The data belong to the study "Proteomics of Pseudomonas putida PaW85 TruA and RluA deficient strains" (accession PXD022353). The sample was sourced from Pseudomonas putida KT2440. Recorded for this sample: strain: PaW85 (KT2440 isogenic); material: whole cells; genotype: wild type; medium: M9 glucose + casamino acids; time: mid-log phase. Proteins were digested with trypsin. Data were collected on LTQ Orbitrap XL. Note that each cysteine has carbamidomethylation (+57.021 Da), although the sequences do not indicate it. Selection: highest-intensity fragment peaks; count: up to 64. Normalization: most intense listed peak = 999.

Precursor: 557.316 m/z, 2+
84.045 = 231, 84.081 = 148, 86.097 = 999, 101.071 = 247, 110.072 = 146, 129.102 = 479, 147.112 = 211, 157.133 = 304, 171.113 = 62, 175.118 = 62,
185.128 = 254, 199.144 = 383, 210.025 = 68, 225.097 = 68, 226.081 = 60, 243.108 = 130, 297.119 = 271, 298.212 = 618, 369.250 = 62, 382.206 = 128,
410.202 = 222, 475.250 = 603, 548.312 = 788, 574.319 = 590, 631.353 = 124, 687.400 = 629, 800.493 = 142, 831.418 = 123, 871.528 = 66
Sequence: QNALLVAQEK
ID confidence: 99%
Intensity explained: 87%; Cleavages seen: 6 of 9; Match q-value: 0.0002; From protein: TIGR02449 family protein (PP_5721, A0A140FWS6); Location: 29-38; Order taken from the database: Q1-N2, A7-E9
Fragment matches: immonium L/I 86.097, prec-H2O²⁺ 548.312, y6 687.400, int(ALL) 298.212, y4 475.250, y5 574.319, y1-H2O 129.102, int(AL-CO) 157.133, b3-NH3 297.119, int(AL) 185.128, a1 101.071, immonium E-H2O 84.045, b4-NH3 410.202, y1 147.112, immonium K-NH3 84.081, y7 800.493, b2 243.108, b2-H2O 225.097, y8 871.528, int(VA) 171.113, b2-NH3 226.081